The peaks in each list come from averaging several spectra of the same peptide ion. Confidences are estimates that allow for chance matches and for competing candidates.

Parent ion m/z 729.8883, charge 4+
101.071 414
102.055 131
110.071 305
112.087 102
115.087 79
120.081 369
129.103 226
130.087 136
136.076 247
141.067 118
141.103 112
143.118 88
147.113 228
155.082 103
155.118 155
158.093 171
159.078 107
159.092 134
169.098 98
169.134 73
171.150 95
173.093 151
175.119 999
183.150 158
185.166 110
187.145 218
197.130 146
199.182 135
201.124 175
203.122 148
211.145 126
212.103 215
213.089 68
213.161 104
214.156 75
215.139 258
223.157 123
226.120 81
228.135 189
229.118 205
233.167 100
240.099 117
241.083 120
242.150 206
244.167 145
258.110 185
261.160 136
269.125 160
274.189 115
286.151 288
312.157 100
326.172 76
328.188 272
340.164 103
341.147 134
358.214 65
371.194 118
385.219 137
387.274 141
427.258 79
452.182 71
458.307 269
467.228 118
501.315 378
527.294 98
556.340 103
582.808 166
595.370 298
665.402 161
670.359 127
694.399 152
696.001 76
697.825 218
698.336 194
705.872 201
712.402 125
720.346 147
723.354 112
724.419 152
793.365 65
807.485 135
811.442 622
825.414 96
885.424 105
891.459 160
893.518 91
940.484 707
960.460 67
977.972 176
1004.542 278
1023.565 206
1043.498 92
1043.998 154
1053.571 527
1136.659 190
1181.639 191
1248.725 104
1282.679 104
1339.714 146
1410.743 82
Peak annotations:
175.119	y1 +R
274.189	y2 +V
387.274	y3 +L
458.307	y4 +A
595.370	y5 +H
724.419	y6 +E
242.150	y6 3+
811.442	y7 +S
940.484	y8 +E
1053.571	y9 +L
527.294	y9 2+
1181.639	y10 +Q
1282.679	y11 +T
1339.714	y12 +G
670.359	y12 2+
1410.743	y13 +A
705.872	y13 2+
891.459	y16 2+ +LQ[+0.9840]E
825.414	y22 3+
215.139	b2 +LT
556.340	b5 +DIL
893.518	b8 +HIS
1248.725	b11 +ELL
158.093	y1-NH3
582.808	y10-NH3 2+
197.130	b2-H2O
312.157	b3-H2O
1004.542	b9-H2O
187.145	a2
141.067	int(GT-H2O)
159.078	int(GT)
185.166	int(LV-CO)
201.124	int(IS)
213.161	int(LV)
229.118	int(DI)
240.099	int(EAG-H2O)
258.110	int(EAG)
371.194	int(QLE)
467.228	int(HISE)
101.071	immonium Q
102.055	immonium E
110.071	immonium H
112.087	immonium R-NH3
Assignment: LTDILHISELLQ[+0.9840]EAGTQLESEHALVR
ID confidence: 0.99
Chemical formula: C127H210N34O44 | Bond coverage: 19 of 25 | Order taken from the database: L1-T2, D3-I4, H6-S8, E9-L10, Q12-E13

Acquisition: The sample under study is from Escherichia coli. Fragmented by HCD.